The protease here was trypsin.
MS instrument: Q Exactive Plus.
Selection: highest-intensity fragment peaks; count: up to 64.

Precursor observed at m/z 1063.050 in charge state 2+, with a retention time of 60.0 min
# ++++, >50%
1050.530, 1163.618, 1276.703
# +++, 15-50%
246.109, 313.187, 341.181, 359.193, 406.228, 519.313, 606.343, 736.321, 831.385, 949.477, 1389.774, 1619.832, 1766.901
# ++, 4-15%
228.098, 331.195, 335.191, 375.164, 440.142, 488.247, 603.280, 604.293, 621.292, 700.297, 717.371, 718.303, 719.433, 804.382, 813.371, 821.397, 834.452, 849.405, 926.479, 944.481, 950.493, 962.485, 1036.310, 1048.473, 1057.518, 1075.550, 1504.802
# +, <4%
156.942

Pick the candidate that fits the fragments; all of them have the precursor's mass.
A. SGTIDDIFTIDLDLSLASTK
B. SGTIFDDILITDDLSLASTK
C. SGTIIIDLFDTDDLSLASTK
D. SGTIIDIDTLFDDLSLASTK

B; SGTIFDDILITDDLSLASTK.

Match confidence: 99%
Peaks accounted for: {"228.098": "b(3)-H2O", "246.109": "b(3)", "331.195": "a(4)", "335.191": "y(3)", "341.181": "b(4)-H2O", "359.193": "b(4)", "406.228": "y(4)", "488.247": "b(5)-H2O", "519.313": "y(5)", "603.280": "b(6)-H2O", "606.343": "y(6)", "621.292": "b(6)", "718.303": "b(7)-H2O", "719.433": "y(7)", "736.321": "b(7)", "821.397": "a(8)", "831.385": "b(8)-H2O", "834.452": "y(8)", "849.405": "b(8)", "944.481": "b(9)-H2O", "949.477": "y(9)", "962.485": "b(9)", "1050.530": "y(10)", "1075.550": "b(10)", "1163.618": "y(11)", "1276.703": "y(12)", "1389.774": "y(13)", "1504.802": "y(14)", "1619.832": "y(15)", "1766.901": "y(16)"}